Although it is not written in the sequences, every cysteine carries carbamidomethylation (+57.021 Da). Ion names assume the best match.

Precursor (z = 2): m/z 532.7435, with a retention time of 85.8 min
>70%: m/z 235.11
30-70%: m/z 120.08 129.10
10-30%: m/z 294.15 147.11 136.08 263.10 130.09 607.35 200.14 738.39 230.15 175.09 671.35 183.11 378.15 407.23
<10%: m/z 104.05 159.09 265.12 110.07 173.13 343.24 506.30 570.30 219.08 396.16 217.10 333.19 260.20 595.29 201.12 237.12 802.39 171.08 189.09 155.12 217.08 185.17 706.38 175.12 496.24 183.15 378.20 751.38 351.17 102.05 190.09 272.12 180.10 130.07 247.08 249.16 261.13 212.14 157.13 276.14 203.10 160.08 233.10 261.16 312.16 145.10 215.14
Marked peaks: 104.05 = imm. M, 120.08 = imm. F, 129.10 = y(1)-H2O, 130.09 = y(1)-NH3, 136.08 = imm. Y, 147.11 = y(1), 230.15 = y(2)-CH4SO, 233.10 = MT internal, 235.11 = a(2), 237.12 = TY-CO internal, 261.13 = IM(+15.99) internal, 263.10 = b(2), 265.12 = TY internal, 276.14 = y(2)-H2O, 294.15 = y(2), 343.24 = y(3)-CH4SO, 378.15 = MTY-H2O internal, 378.20 = TYI internal, 396.16 = MTY internal, 407.23 = y(3), 506.30 = y(4)-CH4SO, 570.30 = y(4), 607.35 = y(5)-CH4SO, 671.35 = y(5), 738.39 = y(6)-CH4SO, 802.39 = y(6)
Top candidate: DFMTYIM(+15.99)K
Certainty: very high
Molecular formula: C48H73N9O14S2
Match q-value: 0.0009
Protein's organism: Fusobacterium nucleatum

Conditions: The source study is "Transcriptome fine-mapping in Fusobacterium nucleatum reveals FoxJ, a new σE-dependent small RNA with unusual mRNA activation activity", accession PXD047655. The material is from Fusobacterium nucleatum subsp. nucleatum ATCC 23726. Sample details: strain: ATCC 23726; material: cells; genome: NZ_CP028109.1. Proteins were proteolysed with trypsin. Spectra were acquired by HCD fragmentation; the instrument was Orbitrap Fusion.